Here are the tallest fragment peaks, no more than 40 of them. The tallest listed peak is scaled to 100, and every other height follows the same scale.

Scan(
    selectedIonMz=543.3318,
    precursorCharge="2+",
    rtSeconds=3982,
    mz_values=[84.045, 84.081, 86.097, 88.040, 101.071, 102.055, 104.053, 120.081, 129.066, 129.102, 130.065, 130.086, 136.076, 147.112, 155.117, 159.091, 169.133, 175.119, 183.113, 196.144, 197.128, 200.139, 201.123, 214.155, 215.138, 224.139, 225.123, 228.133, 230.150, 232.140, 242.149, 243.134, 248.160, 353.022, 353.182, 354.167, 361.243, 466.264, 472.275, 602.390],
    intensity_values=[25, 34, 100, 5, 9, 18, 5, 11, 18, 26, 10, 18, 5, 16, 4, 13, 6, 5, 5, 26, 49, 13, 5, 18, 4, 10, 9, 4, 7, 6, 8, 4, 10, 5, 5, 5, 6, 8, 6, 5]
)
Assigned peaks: 147.112 y1 +K | 248.160 y2 +T | 361.243 y3 +L | 602.390 y5 +IQ | 242.149 b2 +QI | 129.102 y1-18 | 130.086 y1-17 | 230.150 y2-18 | 472.275 y4-17 | 224.139 b2-18 | 225.123 b2-17 | 353.182 b3-18 | 354.167 b3-17 | 466.264 b4-18 | 101.071 a1 | 214.155 a2 | 197.128 int LT-18 | 215.138 int LT | 243.134 int IE | 84.045 immonium E-18 | 84.081 immonium K-17 | 86.097 immonium L/I | 102.055 immonium E
Likeliest peptide: QIELIQLTK
Estimated probability: 0.99
Next best: -
Modifications: none; Chemical formula: C49H88N12O15; Share of listed intensity explained: 73%; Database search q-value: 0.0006; Source protein: Heparinase II/III-like family protein (BG04_3375, A0A0B6AMV6); Protein positions: 524-532; Organism: Priestia megaterium

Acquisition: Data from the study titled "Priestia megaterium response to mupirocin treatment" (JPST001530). This sample is of Priestia megaterium NBRC 15308 = ATCC 14581 origin. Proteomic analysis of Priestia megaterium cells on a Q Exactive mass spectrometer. Protease: trypsin. Instrument for these spectra: Q Exactive.